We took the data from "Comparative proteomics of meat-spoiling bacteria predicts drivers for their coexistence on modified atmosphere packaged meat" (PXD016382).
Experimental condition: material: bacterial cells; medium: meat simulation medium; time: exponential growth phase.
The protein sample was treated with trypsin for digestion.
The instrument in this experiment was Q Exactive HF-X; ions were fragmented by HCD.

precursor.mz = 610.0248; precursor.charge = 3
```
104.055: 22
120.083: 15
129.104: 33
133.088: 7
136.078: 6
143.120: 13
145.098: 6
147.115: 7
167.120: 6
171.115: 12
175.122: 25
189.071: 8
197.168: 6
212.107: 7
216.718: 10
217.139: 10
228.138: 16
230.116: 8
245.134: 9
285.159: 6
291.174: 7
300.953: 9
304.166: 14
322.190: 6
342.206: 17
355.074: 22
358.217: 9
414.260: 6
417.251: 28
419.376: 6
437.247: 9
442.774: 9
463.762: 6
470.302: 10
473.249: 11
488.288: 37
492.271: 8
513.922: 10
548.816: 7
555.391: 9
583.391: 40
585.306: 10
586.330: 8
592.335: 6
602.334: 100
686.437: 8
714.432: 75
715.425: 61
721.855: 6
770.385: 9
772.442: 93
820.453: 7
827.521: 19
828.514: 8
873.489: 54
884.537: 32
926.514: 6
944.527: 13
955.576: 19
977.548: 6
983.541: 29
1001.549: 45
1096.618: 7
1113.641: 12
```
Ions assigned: 175.122 -> y1, 304.166 -> y2, 417.251 -> y3, 488.288 -> y4, 602.334 -> y5, 715.425 -> y6, 358.217 -> y6^2, 772.442 -> y7, 873.489 -> y8, 437.247 -> y8^2, 944.527 -> y9, 1001.549 -> y10, 470.302 -> b4, 583.391 -> b5, 714.432 -> b6, 827.521 -> b7, 414.260 -> b7^2, 884.537 -> b8, 442.774 -> b8^2, 955.576 -> b9, 1113.641 -> b11, 585.306 -> y5-NH3, 926.514 -> y9-H2O, 463.762 -> y9-H2O^2, 983.541 -> y10-H2O, 492.271 -> y10-H2O^2, 1096.618 -> b11-NH3, 548.816 -> b11-NH3^2, 555.391 -> a5, 686.437 -> a6, 143.120 -> internal IG-CO, 171.115 -> internal IG, 212.107 -> internal GAT-H2O, 217.139 -> internal IM-CO, 228.138 -> internal LN, 230.116 -> internal GAT, 245.134 -> internal IM, 285.159 -> internal GLN, 342.206 -> internal IDL, 473.249 -> internal DLIM, 104.055 -> imm. M
Candidate: KIDLIMIGATGLNALER, very strong, 99%
Modified residues: none
Molecular formula: C80H142N22O24S
Theoretical neutral mass: 1827.0288 Da
Matched intensity: 81%
Cleavages seen: 13 of 16
Protein match: Universal stress protein (RAK27_07070, A0AAW9JPM9)
Location: 110-126
Species: Carnobacterium maltaromaticum
Precursor neutral mass: 1827.053 Da